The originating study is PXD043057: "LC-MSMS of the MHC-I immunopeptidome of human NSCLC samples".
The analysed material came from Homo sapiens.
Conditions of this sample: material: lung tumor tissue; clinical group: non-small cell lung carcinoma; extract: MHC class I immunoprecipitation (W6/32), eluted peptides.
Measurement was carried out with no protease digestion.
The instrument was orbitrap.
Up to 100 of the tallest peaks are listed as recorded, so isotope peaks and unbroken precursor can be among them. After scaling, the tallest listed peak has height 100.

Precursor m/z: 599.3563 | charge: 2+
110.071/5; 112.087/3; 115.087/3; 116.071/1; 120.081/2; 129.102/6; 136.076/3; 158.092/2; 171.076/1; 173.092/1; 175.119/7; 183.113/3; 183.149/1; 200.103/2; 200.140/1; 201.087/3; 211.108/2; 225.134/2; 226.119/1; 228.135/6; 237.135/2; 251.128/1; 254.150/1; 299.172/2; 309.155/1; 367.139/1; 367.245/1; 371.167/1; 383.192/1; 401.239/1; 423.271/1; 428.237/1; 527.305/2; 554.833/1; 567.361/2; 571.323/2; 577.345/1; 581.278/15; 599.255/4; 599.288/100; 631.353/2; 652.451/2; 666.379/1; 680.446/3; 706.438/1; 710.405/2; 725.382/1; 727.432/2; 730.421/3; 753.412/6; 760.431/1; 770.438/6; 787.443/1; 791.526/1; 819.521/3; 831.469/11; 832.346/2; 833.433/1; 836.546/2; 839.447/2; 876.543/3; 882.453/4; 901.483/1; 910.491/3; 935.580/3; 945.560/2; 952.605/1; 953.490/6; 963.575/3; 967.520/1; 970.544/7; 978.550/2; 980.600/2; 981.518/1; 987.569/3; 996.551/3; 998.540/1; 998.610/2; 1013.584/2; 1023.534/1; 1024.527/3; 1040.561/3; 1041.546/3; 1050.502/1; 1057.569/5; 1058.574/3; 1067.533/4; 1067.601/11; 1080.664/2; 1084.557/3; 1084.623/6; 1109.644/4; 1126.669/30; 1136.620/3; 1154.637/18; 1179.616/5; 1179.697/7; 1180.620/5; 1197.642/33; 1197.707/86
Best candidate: LPRTVIRGSQA [near certain]
Chemical formula: C51H92N18O15 | Intensity explained: 30% | Backbone bonds with an ion: 9 of 10 | Protein: E3 ubiquitin-protein ligase RNF181 (RNF181, Q9P0P0) | Protein positions: 62-72
Assigned peaks:
R-17 immonium 112.087
a2 183.149
y2-18 200.103
y2-17 201.087
b3 367.245
b10(2+) 554.833
b5 567.361
y6 631.353
a6 652.451
b6 680.446
y7 730.421
b7-17 819.521
y8 831.469
b7 836.546
b8-17 876.543
a9 952.605
b9-17 963.575
y9-17 970.544
b9 980.600
y9 987.569
y10-17 1067.601
y10 1084.623
prec 1197.707